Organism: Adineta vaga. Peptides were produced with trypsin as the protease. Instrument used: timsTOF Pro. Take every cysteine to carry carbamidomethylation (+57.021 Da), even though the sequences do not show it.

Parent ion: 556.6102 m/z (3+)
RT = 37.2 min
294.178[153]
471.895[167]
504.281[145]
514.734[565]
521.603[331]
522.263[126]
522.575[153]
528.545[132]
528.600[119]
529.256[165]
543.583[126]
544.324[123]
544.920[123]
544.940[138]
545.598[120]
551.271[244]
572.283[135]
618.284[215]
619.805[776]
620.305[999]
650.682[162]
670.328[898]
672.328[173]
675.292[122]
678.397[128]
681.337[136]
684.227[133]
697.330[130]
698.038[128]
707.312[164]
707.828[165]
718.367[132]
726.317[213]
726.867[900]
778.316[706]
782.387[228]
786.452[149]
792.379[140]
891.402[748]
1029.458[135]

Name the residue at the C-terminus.
Arginine (R)

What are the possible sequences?
1. SQLTPLHLCAQEDR: almost certain, 99%

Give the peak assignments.
618.284 -> y5+, 778.316 -> y6+, 891.402 -> y7+, 514.734 -> y8++, 619.805 -> y10++, 670.328 -> y11++, 726.867 -> y12++, 782.387 -> y13-NH3++, 681.337 -> b12-NH3++, 620.305 -> y10++ iso1

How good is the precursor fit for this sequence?
The error is -0.6 ppm relative to the theoretical m/z of 556.6105.

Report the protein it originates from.
Ankyrin (EDS130_LOCUS17704, A0A814KWN2, Adineta ricciae), residues 680 to 693 (shared; other genes: 3).